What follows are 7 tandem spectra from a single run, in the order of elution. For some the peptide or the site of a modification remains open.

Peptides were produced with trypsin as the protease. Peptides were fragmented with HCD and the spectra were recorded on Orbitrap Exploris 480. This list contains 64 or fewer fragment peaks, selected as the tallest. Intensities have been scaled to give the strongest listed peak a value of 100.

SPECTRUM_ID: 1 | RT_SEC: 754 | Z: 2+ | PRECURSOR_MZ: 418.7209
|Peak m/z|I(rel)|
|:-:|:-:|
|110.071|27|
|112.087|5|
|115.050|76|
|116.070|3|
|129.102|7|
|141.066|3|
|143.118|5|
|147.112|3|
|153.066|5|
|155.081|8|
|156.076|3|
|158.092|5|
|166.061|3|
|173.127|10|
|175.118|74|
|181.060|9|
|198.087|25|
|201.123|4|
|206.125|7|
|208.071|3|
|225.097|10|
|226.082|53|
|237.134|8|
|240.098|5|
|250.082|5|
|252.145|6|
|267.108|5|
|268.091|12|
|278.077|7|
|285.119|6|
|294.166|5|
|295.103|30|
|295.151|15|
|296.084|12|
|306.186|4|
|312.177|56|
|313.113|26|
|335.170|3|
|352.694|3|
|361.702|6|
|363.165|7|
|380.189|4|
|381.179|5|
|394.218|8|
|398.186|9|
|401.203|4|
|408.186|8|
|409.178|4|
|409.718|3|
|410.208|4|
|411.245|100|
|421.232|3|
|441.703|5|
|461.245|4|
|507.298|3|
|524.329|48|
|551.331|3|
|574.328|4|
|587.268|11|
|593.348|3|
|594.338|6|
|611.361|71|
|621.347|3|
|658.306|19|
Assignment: NS[Dehydrated]ELVHR [0.80] / NSE[Dehydrated]LVHR [0.10]
Peak annotations for the leading candidate: 175.118 -> y1 +R | 312.177 -> y2 +H | 411.245 -> y3 +V | 524.329 -> y4 +L | 361.702 -> y6(2+) +S[Dehydrated]E | 313.113 -> b3 +NS[Dehydrated]E | 158.092 -> y1-17 | 294.166 -> y2-18 | 295.151 -> y2-17 | 394.218 -> y3-17 | 507.298 -> y4-17 | 352.694 -> y6-18(2+) | 166.061 -> b2-18 | 295.103 -> b3-18 | 296.084 -> b3-17 | 408.186 -> b4-18 | 156.076 -> a2 | 285.119 -> a3 | 409.718 -> p-18(2+) | 410.208 -> p-17(2+) | 237.134 -> int. VH | 110.071 -> imm(H) | 112.087 -> imm(R-17)

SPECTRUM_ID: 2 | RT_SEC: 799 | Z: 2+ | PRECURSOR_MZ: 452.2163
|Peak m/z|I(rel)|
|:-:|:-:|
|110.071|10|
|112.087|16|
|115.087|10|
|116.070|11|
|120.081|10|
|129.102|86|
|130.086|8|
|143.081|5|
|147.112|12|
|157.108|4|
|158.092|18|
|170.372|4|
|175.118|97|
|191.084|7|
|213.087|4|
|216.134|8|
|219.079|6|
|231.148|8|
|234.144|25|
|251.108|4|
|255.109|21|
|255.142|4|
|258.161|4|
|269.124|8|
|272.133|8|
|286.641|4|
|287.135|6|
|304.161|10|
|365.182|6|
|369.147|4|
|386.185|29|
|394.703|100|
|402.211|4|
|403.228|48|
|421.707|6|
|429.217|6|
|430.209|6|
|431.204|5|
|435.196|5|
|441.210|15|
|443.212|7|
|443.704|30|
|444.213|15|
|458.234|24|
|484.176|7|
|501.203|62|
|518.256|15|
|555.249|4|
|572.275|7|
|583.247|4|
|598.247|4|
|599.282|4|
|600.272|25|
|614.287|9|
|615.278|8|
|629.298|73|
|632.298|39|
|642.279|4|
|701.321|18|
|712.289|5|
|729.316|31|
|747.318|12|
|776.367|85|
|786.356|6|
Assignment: DRNDVER [0.99]
Peak annotations: 175.118 -> y1 +R | 304.161 -> y2 +E | 403.228 -> y3 +V | 518.256 -> y4 +D | 632.298 -> y5 +N | 394.703 -> y6(2+) +R | 272.133 -> b2 +DR | 501.203 -> b4 +ND | 251.108 -> b4(2+) | 600.272 -> b5 +V | 729.316 -> b6 +E | 157.108 -> y1-18 | 158.092 -> y1-17 | 287.135 -> y2-17 | 614.287 -> y5-18 | 615.278 -> y5-17 | 255.109 -> b2-17 | 369.147 -> b3-17 | 484.176 -> b4-17 | 583.247 -> b5-17 | 712.289 -> b6-17 | 572.275 -> a5 | 701.321 -> a6 | 443.212 -> p-18(2+) | 443.704 -> p-17(2+) | 112.087 -> imm(R-17)

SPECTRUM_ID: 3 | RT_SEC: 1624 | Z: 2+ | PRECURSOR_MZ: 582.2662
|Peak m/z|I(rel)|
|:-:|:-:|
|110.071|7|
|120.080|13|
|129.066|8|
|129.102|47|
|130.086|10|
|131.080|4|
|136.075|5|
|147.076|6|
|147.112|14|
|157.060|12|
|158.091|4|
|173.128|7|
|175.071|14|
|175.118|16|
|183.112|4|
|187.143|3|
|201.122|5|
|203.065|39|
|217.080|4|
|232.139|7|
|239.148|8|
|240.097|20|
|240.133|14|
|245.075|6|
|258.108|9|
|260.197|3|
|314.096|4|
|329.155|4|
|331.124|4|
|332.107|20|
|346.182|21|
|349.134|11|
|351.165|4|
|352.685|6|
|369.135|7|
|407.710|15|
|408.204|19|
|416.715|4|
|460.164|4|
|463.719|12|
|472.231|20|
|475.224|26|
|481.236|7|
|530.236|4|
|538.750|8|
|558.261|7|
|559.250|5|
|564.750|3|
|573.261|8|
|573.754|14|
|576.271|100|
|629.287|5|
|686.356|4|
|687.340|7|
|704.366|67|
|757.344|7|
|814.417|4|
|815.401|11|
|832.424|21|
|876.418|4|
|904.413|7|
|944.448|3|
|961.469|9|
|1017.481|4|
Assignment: SDEQKTENGR [0.99]
Peak annotations: 175.118 -> y1 +R | 232.139 -> y2 +G | 346.182 -> y3 +N | 475.224 -> y4 +E | 576.271 -> y5 +T | 704.366 -> y6 +K | 352.685 -> y6(2+) | 832.424 -> y7 +Q | 416.715 -> y7(2+) | 961.469 -> y8 +E | 481.236 -> y8(2+) | 538.750 -> y9(2+) +D | 203.065 -> b2 +SD | 332.107 -> b3 +E | 460.164 -> b4 +Q | 158.091 -> y1-17 | 329.155 -> y3-17 | 558.261 -> y5-18 | 559.250 -> y5-17 | 686.356 -> y6-18 | 687.340 -> y6-17 | 814.417 -> y7-18 | 815.401 -> y7-17 | 407.710 -> y7-18(2+) | 408.204 -> y7-17(2+) | 944.448 -> y8-17 | 472.231 -> y8-18(2+) | 530.236 -> y9-17(2+) | 314.096 -> b3-18 | 175.071 -> a2 | 573.261 -> p-18(2+) | 573.754 -> p-17(2+) | 217.080 -> int. DE-28 | 240.097 -> int. EQ-18 | 245.075 -> int. DE | 258.108 -> int. EQ

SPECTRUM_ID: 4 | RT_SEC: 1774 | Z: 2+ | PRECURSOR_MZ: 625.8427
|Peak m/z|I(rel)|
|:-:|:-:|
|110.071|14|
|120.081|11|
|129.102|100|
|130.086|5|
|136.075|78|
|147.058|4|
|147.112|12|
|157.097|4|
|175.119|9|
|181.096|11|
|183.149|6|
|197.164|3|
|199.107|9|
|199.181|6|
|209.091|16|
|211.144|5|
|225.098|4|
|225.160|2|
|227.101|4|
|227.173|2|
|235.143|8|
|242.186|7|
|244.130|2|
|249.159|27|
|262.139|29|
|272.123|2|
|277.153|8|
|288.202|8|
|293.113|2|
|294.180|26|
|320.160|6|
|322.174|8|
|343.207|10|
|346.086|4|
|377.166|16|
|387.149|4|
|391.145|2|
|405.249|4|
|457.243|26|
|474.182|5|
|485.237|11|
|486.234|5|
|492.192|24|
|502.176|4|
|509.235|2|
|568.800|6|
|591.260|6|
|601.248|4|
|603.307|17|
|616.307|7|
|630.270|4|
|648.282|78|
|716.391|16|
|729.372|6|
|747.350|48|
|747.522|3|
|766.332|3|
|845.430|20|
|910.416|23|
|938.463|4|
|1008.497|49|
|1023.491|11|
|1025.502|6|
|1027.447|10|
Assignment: LKYEIGEEIR selected as M+1 [0.99]
Peak annotations: 175.119 -> y1 +R | 288.202 -> y2 +I | 603.307 -> y5 +GEE | 716.391 -> y6 +I | 845.430 -> y7 +E | 1008.497 -> y8 +Y | 568.800 -> y9(2+) +K | 242.186 -> b2 +LK | 405.249 -> b3 +Y | 225.160 -> b2-17 | 136.075 -> imm(Y)

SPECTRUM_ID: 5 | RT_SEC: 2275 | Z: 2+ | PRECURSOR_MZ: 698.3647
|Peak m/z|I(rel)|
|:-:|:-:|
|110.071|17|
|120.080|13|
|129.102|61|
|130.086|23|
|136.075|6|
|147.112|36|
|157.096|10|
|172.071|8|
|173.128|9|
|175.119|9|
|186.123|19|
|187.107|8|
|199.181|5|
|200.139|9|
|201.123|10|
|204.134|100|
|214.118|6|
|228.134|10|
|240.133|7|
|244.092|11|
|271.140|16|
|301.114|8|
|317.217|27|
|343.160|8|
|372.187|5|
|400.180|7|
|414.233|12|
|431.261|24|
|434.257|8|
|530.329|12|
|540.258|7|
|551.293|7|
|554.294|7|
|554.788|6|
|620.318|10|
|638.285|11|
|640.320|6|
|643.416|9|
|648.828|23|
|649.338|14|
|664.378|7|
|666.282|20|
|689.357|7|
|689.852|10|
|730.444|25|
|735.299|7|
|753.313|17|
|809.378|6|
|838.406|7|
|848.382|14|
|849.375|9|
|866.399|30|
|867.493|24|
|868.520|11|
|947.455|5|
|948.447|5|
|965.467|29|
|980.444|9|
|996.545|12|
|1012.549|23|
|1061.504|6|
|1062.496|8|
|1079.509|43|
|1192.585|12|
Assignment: VGNEEHSLVNIGK [0.99]
Peak annotations: 147.112 -> y1 +K | 204.134 -> y2 +G | 317.217 -> y3 +I | 431.261 -> y4 +N | 530.329 -> y5 +V | 643.416 -> y6 +L | 730.444 -> y7 +S | 434.257 -> y8(2+) +H | 996.545 -> y9 +E | 620.318 -> y11(2+) +NE | 648.828 -> y12(2+) +G | 157.096 -> b2 +VG | 271.140 -> b3 +N | 400.180 -> b4 +E | 666.282 -> b6 +EH | 753.313 -> b7 +S | 866.399 -> b8 +L | 965.467 -> b9 +V | 1079.509 -> b10 +N | 540.258 -> b10(2+) | 1192.585 -> b11 +I | 130.086 -> y1-17 | 186.123 -> y2-18 | 187.107 -> y2-17 | 414.233 -> y4-17 | 554.294 -> y10-18(2+) | 554.788 -> y10-17(2+) | 640.320 -> y12-17(2+) | 735.299 -> b7-18 | 848.382 -> b8-18 | 849.375 -> b8-17 | 947.455 -> b9-18 | 948.447 -> b9-17 | 1061.504 -> b10-18 | 129.102 -> a2 | 372.187 -> a4 | 638.285 -> a6 | 838.406 -> a8 | 689.357 -> p-18(2+) | 689.852 -> p-17(2+) | 172.071 -> int. GN | 173.128 -> int. SL-28 | 200.139 -> int. NI-28 | 201.123 -> int. SL | 214.118 -> int. VN | 228.134 -> int. NI | 244.092 -> int. NE | 301.114 -> int. GNE | 110.071 -> imm(H)

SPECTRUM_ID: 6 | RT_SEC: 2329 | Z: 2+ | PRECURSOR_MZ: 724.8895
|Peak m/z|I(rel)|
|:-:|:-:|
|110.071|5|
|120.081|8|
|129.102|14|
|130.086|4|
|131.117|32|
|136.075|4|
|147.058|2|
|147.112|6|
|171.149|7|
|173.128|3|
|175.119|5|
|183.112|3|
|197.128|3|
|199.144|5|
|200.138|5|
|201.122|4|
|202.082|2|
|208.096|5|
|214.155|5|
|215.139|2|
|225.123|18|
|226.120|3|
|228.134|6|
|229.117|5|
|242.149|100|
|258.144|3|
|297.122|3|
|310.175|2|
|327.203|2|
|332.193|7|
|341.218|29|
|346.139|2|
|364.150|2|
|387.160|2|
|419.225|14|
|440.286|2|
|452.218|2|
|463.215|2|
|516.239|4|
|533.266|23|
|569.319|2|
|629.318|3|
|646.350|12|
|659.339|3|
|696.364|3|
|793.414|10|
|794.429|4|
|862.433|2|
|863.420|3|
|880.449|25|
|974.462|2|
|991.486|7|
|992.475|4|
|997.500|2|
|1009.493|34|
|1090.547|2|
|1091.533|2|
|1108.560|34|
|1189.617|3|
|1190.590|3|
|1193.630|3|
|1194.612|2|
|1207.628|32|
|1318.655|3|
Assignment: LQVVESFINSGQK [0.99]
Peak annotations: 147.112 -> y1 +K | 332.193 -> y3 +GQ | 419.225 -> y4 +S | 533.266 -> y5 +N | 646.350 -> y6 +I | 793.414 -> y7 +F | 880.449 -> y8 +S | 1009.493 -> y9 +E | 1108.560 -> y10 +V | 1207.628 -> y11 +V | 242.149 -> b2 +LQ | 341.218 -> b3 +V | 440.286 -> b4 +V | 129.102 -> y1-18 | 130.086 -> y1-17 | 258.144 -> y2-17 | 516.239 -> y5-17 | 629.318 -> y6-17 | 862.433 -> y8-18 | 863.420 -> y8-17 | 991.486 -> y9-18 | 1090.547 -> y10-18 | 1091.533 -> y10-17 | 1189.617 -> y11-18 | 1318.655 -> y12-17 | 659.339 -> y12-18(2+) | 225.123 -> b2-17 | 214.155 -> a2 | 171.149 -> int. VV-28 | 199.144 -> int. VV | 200.138 -> int. QV-28 | 201.122 -> int. VE-28 | 202.082 -> int. NS | 228.134 -> int. QV | 229.117 -> int. VE | 327.203 -> int. QVV | 346.139 -> int. ESF-18 | 364.150 -> int. ESF | 387.160 -> int. NSGQ | 463.215 -> int. VESF | 120.081 -> imm(F)

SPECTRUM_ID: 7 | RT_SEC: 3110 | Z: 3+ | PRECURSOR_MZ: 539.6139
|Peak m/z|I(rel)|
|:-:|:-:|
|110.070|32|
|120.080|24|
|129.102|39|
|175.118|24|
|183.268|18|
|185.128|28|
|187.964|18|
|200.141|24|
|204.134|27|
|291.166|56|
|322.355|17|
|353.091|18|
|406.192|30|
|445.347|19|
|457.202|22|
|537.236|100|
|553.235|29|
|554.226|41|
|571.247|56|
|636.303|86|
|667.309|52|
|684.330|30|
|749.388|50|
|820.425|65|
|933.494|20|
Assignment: QVNN[Deamidated]NLLALVMDSGK [0.45] / QVN[Deamidated]NNLLALVMDSGK [0.35] / QVNNN[Deamidated]LLALVMDSGK [0.15]
Peak annotations for the leading candidate: 204.134 -> y2 +GK | 291.166 -> y3 +S | 406.192 -> y4 +D | 537.236 -> y5 +M | 636.303 -> y6 +V | 749.388 -> y7 +L | 820.425 -> y8 +A | 933.494 -> y9 +L | 457.202 -> b4 | 571.247 -> b5 +N | 684.330 -> b6 +L | 129.102 -> y1-18 | 553.235 -> b5-18 | 554.226 -> b5-17 | 667.309 -> b6-17 | 200.141 -> a2 | 185.128 -> int. LA